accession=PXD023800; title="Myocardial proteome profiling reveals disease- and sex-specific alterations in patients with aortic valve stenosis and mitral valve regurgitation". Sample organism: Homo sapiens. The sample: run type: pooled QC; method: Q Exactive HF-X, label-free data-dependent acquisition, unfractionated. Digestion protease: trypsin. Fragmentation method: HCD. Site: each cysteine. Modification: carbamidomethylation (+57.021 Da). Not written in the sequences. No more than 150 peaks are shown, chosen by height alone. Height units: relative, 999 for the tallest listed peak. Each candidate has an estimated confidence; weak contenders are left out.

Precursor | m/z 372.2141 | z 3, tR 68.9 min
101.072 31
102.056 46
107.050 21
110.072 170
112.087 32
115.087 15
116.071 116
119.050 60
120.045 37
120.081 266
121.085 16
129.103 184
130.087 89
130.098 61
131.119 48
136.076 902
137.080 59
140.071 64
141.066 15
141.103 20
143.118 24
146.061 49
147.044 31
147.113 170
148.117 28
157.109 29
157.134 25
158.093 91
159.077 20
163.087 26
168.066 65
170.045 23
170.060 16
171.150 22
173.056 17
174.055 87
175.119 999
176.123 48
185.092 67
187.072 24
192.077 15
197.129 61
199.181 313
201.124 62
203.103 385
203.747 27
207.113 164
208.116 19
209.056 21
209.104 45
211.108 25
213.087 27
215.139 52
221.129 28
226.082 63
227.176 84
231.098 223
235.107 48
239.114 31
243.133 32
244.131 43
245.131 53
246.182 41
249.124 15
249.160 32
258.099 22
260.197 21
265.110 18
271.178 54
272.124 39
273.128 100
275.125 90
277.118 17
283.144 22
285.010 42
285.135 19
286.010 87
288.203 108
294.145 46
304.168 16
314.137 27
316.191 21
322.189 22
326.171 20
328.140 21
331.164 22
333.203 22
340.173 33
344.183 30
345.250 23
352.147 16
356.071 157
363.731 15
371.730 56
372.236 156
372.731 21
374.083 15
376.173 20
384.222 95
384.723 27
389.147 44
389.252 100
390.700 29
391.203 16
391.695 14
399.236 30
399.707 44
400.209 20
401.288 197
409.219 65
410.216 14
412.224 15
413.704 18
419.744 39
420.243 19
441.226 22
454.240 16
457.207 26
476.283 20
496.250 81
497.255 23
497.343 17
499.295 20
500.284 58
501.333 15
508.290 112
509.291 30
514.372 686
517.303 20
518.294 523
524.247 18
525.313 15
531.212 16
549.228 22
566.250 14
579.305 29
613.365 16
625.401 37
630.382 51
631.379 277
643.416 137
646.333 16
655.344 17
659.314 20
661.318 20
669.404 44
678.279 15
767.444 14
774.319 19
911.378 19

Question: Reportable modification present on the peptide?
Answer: No modification to report.

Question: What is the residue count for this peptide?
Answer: The peptide is 9 residues long.

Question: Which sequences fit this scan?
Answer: YLAHLEQLK (firm)

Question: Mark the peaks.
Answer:
101.072 immonium Q
102.056 immonium E
110.072 immonium H
129.103 y1-H2O
130.087 y1-NH3
136.076 immonium Y
137.080 immonium Y isotope
147.113 y1
148.117 y1 isotope
243.133 b4++
249.160 a2
260.197 y2
384.222 y6++
384.723 y6++ isotope
419.744 y7++
420.243 y7++ isotope
476.283 y8++
499.295 y4-H2O
517.303 y4
613.365 y5-NH3
630.382 y5
767.444 y6

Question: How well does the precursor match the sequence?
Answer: Since the calculated m/z is 372.2134, the error works out to +2.0 ppm.

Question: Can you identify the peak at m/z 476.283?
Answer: The peak at m/z 476.283 comes from y8++, that is, the last 8 residues (LAHLEQLK), charge 2+.